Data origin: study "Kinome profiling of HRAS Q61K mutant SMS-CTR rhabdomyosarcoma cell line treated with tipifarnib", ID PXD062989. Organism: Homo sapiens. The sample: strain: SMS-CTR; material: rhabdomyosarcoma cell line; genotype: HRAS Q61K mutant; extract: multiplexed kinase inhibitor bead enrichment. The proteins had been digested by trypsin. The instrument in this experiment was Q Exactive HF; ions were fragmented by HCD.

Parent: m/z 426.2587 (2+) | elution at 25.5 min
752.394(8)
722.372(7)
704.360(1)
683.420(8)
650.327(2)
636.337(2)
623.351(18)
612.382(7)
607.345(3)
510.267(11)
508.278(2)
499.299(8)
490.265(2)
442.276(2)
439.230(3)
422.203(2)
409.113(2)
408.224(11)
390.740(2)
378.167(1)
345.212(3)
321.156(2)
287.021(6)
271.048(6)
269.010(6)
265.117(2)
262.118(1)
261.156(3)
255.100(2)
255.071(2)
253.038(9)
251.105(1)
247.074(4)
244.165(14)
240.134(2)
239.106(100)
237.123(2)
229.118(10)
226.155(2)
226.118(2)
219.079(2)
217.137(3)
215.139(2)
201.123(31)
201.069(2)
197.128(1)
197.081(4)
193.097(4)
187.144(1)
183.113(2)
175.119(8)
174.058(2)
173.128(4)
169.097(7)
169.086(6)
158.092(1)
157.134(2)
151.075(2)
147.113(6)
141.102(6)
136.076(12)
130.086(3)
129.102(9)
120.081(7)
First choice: APALGPAVR
Est. probability: 90%
Mods: none; Calculated monoisotopic mass: 850.5025 Da; Explained intensity: 12%; Cleavages seen: 6 of 8; Protein match: Phosphatidylinositol 3-kinase regulatory subunit beta (PIK3R2, O00459); Measured neutral mass: 850.503 Da; Order not shown by the fragments: P6-V8
Marked peaks:
175.119  y1
442.276  y4
499.299  y5
612.382  y6
683.420  y7
390.740  y8++
169.097  b2
240.134  b3
158.092  y1-NH3
141.102  a2